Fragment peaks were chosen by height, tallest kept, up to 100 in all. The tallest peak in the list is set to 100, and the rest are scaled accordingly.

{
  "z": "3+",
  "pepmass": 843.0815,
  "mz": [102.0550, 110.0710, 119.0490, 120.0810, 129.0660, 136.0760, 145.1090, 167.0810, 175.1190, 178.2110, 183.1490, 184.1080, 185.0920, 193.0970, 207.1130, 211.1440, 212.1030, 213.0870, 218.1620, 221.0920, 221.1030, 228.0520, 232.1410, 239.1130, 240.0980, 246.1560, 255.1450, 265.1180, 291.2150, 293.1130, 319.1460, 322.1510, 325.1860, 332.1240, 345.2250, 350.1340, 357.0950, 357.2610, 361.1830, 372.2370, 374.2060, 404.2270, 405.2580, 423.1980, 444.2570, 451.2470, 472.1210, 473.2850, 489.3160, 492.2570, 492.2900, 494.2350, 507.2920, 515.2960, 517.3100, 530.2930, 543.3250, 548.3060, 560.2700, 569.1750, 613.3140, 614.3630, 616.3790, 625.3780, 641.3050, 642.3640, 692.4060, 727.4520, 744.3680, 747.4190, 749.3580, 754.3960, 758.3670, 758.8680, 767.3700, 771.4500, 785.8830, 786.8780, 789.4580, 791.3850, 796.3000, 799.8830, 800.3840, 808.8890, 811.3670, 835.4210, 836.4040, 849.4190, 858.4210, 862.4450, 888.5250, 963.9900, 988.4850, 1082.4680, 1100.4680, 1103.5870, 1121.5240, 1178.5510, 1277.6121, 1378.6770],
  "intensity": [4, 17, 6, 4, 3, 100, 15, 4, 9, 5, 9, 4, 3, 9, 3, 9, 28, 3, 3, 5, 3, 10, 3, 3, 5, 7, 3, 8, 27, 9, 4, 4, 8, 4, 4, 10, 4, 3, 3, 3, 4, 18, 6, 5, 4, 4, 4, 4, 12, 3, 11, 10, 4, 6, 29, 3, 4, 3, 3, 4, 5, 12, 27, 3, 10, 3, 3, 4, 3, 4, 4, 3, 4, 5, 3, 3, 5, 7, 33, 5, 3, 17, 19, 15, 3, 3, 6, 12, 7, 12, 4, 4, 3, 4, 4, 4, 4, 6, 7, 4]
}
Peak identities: b(1) (246.16); b(3) (404.23); b(4) (517.31); b(5) (616.38); b(6) (747.42); b(7) (862.45); b(10) (1121.52); b(11) (1178.55); b(12) (1277.61); b(13) (1378.68); b(14) 2+ (758.37); b(15) 2+ (808.89); b(16) 2+ (858.42); b(9)-H2O (988.49); b(14)-H2O 2+ (749.36); b(15)-H2O 2+ (799.88); b(16)-H2O 2+ (849.42); a(1) (218.16); a(4) (489.32); int(YEG-H2O) (332.12); int(YEG) (350.13); int(PIY) (374.21); int(PIYEG) (560.27); imm E (102.06); imm H (110.07); imm Y (136.08); tag ion (145.11); b(14) 2+ isotope (758.87); b(15)-H2O 2+ isotope (800.38)
Ranked matches:
* [iTRAQ4plex]-TTGIVMDSGDGVTHTVPIYEGYA, 0.90
PTMs: an iTRAQ 4-plex tag on the N-terminus
Theoretical neutral mass: 2526.2070 Da
Backbone bonds with an ion: 13 of 22
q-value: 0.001
Precursor neutral mass: 2526.223 Da
Cleavage: one end was not made by the enzyme
Order taken from the database: T2-G3, S8-D10, P17-A23

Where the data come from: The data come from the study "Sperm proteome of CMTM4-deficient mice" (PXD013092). The sample was prepared from Mus musculus. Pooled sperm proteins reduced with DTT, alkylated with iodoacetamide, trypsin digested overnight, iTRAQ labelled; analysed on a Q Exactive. Conditions of this sample: material: sperm; itraq mix: Cmtm4 knockout and wild type. The proteins underwent trypsin digestion. The experiment used Q Exactive as its mass spectrometer.